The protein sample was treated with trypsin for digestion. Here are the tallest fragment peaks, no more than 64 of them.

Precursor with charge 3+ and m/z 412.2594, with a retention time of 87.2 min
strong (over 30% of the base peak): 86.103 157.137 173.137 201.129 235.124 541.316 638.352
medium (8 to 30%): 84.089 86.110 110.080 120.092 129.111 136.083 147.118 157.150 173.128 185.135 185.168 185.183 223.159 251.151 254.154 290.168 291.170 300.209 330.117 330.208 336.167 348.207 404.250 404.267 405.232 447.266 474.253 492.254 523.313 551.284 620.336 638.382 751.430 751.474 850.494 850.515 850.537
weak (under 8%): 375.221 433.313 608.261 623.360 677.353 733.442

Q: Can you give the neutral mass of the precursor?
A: The calculation (m/z − 1.00728) × 3 returns 1233.756 Da.

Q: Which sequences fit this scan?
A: AISLVLPHLGSK, probability 99%

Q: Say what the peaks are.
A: 147.118 = y(1), 291.170 = y(3), 404.250 = y(4), 541.316 = y(5), 638.352 = y(6), 751.430 = y(7), 850.515 = y(8), 185.135 = b(2), 523.313 = y(5)-H2O, 620.336 = y(6)-H2O, 733.442 = y(7)-H2O, 254.154 = b(3)-H2O, 157.137 = a(2), 348.207 = int LPH, 405.232 = int PHLG, 492.254 = int PHLGS

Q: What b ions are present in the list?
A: b2.

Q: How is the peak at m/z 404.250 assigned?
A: Peak at m/z 404.250, assigned y(4): the last 4 residues (LGSK), charge 1+.

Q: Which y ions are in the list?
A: y1, y3, y4, y5, y6, y7 and y8.

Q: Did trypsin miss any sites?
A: Missed sites: 0.